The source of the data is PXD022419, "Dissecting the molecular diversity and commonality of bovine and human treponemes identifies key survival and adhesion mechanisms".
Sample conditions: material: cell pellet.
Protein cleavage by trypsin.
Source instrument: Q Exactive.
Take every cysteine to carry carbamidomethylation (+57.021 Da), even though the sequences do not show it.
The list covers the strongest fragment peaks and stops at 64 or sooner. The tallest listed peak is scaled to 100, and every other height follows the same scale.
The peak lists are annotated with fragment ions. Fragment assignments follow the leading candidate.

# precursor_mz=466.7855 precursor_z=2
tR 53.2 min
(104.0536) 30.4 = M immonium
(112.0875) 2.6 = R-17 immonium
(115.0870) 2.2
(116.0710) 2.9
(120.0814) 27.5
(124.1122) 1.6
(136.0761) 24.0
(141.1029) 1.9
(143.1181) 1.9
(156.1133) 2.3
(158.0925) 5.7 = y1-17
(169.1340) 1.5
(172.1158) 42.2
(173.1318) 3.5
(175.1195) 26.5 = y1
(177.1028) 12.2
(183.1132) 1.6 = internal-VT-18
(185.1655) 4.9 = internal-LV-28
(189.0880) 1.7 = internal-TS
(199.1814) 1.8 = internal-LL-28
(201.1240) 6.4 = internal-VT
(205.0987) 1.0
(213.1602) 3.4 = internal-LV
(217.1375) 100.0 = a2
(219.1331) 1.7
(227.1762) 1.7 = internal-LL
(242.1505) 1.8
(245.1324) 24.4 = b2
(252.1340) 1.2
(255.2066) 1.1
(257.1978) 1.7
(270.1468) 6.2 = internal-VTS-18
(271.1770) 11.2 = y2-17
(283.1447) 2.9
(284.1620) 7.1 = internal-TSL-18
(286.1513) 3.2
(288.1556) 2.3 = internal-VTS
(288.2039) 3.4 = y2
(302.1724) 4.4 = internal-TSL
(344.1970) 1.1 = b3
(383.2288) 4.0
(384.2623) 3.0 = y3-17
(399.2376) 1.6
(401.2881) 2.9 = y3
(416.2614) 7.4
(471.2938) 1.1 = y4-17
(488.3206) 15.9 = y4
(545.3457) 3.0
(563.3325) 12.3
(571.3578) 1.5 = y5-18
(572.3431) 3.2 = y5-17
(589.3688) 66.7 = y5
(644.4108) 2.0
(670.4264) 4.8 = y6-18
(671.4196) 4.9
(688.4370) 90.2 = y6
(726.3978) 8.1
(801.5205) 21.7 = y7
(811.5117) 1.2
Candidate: MLVTSLLR (prob. 99%)
Molecular formula: C41H77N11O11S; Monoisotopic mass: 931.5525 Da; Share of listed intensity explained: 71%; From protein: Uncharacterized protein (HMPREF9195_00763, A0AA87TFE8); Residues: 446-453; Observed mass: 931.556 Da; Stretches of unproven order: none